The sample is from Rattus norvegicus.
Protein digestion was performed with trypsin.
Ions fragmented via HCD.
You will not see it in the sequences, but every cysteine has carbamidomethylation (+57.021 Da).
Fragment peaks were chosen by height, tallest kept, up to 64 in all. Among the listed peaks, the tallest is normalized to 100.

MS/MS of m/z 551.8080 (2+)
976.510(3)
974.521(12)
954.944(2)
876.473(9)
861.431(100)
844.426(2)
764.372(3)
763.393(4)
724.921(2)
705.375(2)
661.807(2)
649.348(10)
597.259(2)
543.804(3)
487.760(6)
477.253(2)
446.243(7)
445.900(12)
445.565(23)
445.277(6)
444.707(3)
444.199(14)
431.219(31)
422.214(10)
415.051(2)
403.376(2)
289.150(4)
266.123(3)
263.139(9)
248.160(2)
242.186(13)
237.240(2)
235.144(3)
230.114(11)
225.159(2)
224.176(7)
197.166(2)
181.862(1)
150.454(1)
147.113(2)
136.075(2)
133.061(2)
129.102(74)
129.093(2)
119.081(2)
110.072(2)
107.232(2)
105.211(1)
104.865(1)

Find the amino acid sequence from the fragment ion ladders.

The 2+ precursor at m/z 551.8080 corresponds to a neutral mass of 1101.601 Da.

From the C-terminus, the y series, with water plus one proton (19.018) as its origin:
y1 147.113: +128.095 = K
y2 248.160: +101.047 = T
y 649.348: +401.188 = an open gap
y 764.372: +115.024 = D
y 861.431: +97.059 = P
y 974.521: +113.090 = L/I
From the final y ion to the full peptide (MH+): 128.09 = K

What the steps support is KLPD[401.188]TK; they leave the rest open. Any L could be I.

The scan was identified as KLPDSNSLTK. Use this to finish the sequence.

- SNSL: calculated 401.191, observed 401.188
Calculated mass 1101.603 Da; observed 1101.601 Da.

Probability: 0.99
Fragment annotation: 147.113 is y1 +K | 248.160 is y2 +T | 649.348 is y6 | 764.372 is y7 +D | 861.431 is y8 +P | 431.219 is y8++ | 974.521 is y9 +L | 487.760 is y9++ | 242.186 is b2 +KL | 129.102 is y1-H2O | 422.214 is y8-H2O++ | 224.176 is b2-H2O | 225.159 is b2-NH3